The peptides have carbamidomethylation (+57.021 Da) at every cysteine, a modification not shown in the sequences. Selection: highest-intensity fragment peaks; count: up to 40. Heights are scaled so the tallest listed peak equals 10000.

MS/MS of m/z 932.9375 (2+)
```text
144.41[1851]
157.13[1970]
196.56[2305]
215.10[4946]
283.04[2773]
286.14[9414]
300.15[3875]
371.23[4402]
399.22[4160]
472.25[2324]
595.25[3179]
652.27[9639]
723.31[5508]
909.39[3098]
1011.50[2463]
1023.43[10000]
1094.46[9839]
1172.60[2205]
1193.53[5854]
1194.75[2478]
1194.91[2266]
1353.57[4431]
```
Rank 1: VDAILCVAGGWAGGSCGSK 0.99
Matched intensity: 79%
Protein match: Dihydropteridine reductase (QDPR, A0A671W1N9)
Protein positions: 92-110
Protein's organism: Sparus aurata
Precursor neutral mass: 1863.860 Da
Order not fixed by the main ion series: V1-D2, G14-K19
Peaks accounted for:
mz,ion
595.25,y(6)
652.27,y(7)
723.31,y(8)
909.39,y(9)
1023.43,y(11)
1094.46,y(12)
1193.53,y(13)
1353.57,y(14)
215.10,b(2)
286.14,b(3)
399.22,b(4)
371.23,a(4)
300.15,DAI internal

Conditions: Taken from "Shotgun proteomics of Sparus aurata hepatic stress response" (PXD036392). Source species: Sparus aurata. The sample: material: liver; trial: net handling; time: 45 days. Proteins were proteolysed with trypsin. The mass spectrometer was Q Exactive.